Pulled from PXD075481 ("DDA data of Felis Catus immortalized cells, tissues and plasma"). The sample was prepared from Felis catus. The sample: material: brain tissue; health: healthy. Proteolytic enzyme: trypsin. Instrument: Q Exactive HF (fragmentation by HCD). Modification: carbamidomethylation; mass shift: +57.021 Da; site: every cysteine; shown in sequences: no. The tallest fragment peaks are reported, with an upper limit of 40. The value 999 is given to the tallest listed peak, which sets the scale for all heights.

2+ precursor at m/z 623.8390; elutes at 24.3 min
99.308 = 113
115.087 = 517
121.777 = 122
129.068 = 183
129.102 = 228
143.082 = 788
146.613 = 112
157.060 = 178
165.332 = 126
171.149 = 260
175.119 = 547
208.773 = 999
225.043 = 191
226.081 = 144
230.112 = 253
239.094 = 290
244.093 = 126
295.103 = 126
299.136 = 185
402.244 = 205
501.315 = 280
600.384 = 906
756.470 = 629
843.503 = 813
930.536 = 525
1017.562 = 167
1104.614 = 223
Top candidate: AASSSSGVVVQVR (very high)
Molecular formula: C51H91N17O19; Calculated mass: 1245.6677 Da; Precursor error: -3.4 ppm; Cleavages seen: 9 of 12; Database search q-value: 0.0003; Observed mass: 1245.663 Da
Peak labels: 600.384 y5; 843.503 y8; 143.082 b2; 756.470 y7; 175.119 y1; 930.536 y9; 115.087 a2; 501.315 y4; 230.112 b3; 1104.614 y11; 402.244 y3; 299.136 b4-18; 1017.562 y10